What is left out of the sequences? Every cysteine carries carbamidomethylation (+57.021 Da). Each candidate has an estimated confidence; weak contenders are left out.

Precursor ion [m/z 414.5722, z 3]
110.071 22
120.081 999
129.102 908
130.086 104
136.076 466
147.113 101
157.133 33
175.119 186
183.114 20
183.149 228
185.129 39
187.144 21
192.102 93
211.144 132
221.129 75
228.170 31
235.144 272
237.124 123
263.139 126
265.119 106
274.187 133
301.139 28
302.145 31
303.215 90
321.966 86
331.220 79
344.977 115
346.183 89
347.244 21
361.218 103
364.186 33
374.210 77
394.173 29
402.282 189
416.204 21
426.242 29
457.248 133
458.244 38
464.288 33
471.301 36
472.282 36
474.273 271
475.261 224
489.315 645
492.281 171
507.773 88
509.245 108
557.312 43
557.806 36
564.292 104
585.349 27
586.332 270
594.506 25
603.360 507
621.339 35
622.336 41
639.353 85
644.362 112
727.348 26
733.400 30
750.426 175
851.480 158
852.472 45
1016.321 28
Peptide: KVYTFNSVRK
Conf.: firm
Alternative assignments: -
PTMs: none | Molecular formula: C57H92N16O15 | Theoretical neutral mass: 1240.6928 Da | Mass error: +1.6 ppm | Intensity explained: 76% | Bond coverage: 9 of 9 | Neutral mass: 1240.695 Da | Order taken from the database: none
Peak assignments:
110.071 22 none
120.081 999 immonium F
129.102 908 y1-H2O
130.086 104 y1-NH3
136.076 466 immonium Y
147.113 101 y1
157.133 33 none
175.119 186 none
183.114 20 none
183.149 228 none
185.129 39 none
187.144 21 none
192.102 93 none
211.144 132 b2-NH3
221.129 75 none
228.170 31 b2
235.144 272 internal VY-CO
237.124 123 internal YT-CO
263.139 126 internal VY
265.119 106 internal YT
274.187 133 none
301.139 28 none
302.145 31 none
303.215 90 y2
321.966 86 none
331.220 79 none
344.977 115 none
346.183 89 none
347.244 21 none
361.218 103 none
364.186 33 internal VYT
374.210 77 b3-NH3
394.173 29 none
402.282 189 y3
416.204 21 none
426.242 29 y7 2+
457.248 133 none
458.244 38 none
464.288 33 a4
471.301 36 y4-H2O
472.282 36 y4-NH3
474.273 271 b4-H2O
475.261 224 b4-NH3
489.315 645 y4
492.281 171 b4
507.773 88 y8 2+
509.245 108 none
557.312 43 y9 2+
557.806 36 none
564.292 104 none
585.349 27 y5-H2O
586.332 270 y5-NH3
594.506 25 none
603.360 507 y5
621.339 35 b5-H2O
622.336 41 none
639.353 85 b5
644.362 112 none
727.348 26 none
733.400 30 y6-NH3
750.426 175 y6
851.480 158 y7
852.472 45 none
1016.321 28 none

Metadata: Sample species: Homo sapiens. Fragmentation technique: HCD.